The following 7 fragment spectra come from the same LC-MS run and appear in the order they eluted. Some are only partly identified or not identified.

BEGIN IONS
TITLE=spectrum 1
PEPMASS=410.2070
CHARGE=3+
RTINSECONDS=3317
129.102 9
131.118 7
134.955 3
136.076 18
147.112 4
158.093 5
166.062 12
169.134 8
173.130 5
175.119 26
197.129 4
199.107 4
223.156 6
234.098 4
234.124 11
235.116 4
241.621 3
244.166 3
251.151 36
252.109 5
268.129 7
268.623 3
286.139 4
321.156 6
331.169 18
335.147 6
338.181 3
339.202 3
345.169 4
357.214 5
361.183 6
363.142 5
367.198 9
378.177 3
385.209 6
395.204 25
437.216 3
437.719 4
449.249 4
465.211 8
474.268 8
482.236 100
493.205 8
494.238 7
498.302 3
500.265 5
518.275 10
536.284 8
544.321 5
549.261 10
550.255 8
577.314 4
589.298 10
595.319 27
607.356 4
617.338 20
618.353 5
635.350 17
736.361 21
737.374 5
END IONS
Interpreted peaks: 175.119 [y1] | 361.183 [y3] | 474.268 [y4] | 589.298 [y5] | 736.361 [y6] | 437.216 [y7^2] | 494.238 [y9^2] | 378.177 [b7^2] | 158.093 [y1-NH3] | 549.261 [y10-H2O^2] | 338.181 [b4-H2O]
Plausible peptides:
1) LQGGHFDLADR | 99%
Formula: C53H81N17O17
Order taken from the database: L1-Q2, A9-D10
Likely interfering peptide: IHPTSVISGYR, charge 3, m/z 410.56; its peaks: 251.151 [b2] | 395.204 [y3] | 449.249 [b4] | 482.236 [y4] | 536.284 [b5] | 595.319 [y5] | 635.350 [b6]

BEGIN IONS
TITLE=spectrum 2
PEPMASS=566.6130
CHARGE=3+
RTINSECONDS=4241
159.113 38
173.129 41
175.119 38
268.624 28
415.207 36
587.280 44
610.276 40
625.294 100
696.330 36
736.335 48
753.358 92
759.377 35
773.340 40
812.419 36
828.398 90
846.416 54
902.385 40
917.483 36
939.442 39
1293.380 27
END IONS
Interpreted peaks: 175.119 [y1] | 625.294 [y5] | 753.358 [y6] | 939.442 [y8] | 759.377 [b7] | 846.416 [b8] | 736.335 [y6-NH3] | 828.398 [b8-H2O]
Plausible peptides:
1) ARFPDTASVQSSFER | 90%
Formula: C73H112N22O25
Order taken from the database: A1-A7, S11-E14

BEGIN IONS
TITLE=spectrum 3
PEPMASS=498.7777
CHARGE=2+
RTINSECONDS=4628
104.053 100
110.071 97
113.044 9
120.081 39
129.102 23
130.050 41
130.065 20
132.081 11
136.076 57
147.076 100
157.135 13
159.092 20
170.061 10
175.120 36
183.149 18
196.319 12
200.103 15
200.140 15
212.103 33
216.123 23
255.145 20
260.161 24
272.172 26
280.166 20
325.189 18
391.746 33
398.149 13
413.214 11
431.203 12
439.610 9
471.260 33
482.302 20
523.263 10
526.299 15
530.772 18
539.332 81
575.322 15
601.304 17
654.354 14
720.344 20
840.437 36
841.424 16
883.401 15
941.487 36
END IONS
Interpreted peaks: 175.120 [y1] | 272.172 [y2] | 471.260 [y5] | 654.354 [b7] | 255.145 [y2-NH3]
Plausible peptides:
1) ESLVPGAAPR | 90%
Formula: C43H73N13O14
Order taken from the database: E1-P5, G6-A7

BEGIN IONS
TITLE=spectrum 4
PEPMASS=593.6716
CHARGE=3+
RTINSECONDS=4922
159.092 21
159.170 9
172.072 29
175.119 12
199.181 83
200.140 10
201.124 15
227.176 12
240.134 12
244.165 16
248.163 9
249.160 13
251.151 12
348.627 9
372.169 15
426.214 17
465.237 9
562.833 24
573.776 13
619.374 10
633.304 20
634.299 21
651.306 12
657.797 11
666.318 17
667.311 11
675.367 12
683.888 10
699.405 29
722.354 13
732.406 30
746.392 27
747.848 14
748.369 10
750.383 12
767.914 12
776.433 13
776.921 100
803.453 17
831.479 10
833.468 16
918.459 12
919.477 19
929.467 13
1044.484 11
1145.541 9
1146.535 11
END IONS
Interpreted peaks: 675.367 [y6] | 803.453 [y7] | 562.833 [y10^2] | 619.374 [y11^2] | 683.888 [y12^2] | 776.921 [y14^2] | 833.468 [y15^2] | 227.176 [b2] | 201.124 [y4-NH3^2] | 767.914 [y14-H2O^2] | 199.181 [a2]
Plausible peptides:
1) LIGEELAHLKEQSALK | 90%
Formula: C79H135N21O25
Order taken from the database: G3-E4, A7-L9, E11-K16

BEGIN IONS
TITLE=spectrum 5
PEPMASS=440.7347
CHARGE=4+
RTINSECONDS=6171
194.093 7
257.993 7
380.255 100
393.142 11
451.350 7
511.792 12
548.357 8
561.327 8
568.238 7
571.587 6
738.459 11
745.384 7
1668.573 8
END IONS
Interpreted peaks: 738.459 [y6] | 511.792 [y8^2] | 561.327 [y9^2] | 393.142 [b3]
Plausible peptides:
1) YNDFVVFHEVLLHK | 90%
Formula: C85H122N20O21
Order taken from the database: Y1-D3, F4-V5, F7-H8, E9-K14

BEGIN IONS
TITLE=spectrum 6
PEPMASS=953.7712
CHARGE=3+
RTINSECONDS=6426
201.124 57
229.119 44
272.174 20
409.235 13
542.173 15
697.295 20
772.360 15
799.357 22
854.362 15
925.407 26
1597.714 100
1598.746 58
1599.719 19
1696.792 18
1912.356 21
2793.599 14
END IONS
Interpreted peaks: 272.174 [y2] | 409.235 [y3] | 1597.714 [y13] | 799.357 [y13^2] | 1696.792 [y14] | 229.119 [b2] | 697.295 [b6-H2O] | 201.124 [a2]
Plausible peptides:
1) DLLEDEADYVVPVEDNDENYIHPR | 60%

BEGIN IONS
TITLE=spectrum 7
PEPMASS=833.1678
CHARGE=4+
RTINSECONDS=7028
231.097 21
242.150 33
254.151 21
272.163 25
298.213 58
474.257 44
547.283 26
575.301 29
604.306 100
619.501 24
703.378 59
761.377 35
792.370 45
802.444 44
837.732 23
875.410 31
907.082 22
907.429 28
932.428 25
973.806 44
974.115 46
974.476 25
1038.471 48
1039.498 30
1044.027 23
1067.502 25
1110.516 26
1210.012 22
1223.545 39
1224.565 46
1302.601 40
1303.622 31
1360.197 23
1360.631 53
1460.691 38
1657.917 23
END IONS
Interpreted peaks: 474.257 [y4] | 575.301 [y5] | 761.377 [y7] | 875.410 [y8] | 1038.471 [y9] | 1223.545 [y11] | 1302.601 [y23^2] | 907.082 [y24^3] | 973.806 [y26^3] | 298.213 [b3]
Plausible peptides:
1) LIALSIDSVEDHLAWSKDINAYNGETPTEK | 90%
Formula: C147H229N37O51
Order taken from the database: L1-A3, S5-I6, S8-I19, N20-A21, G24-E25, P27-K30

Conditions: Sample organism: Mus musculus. The digesting enzyme was trypsin. Measured on Orbitrap Exploris 480 (HCD).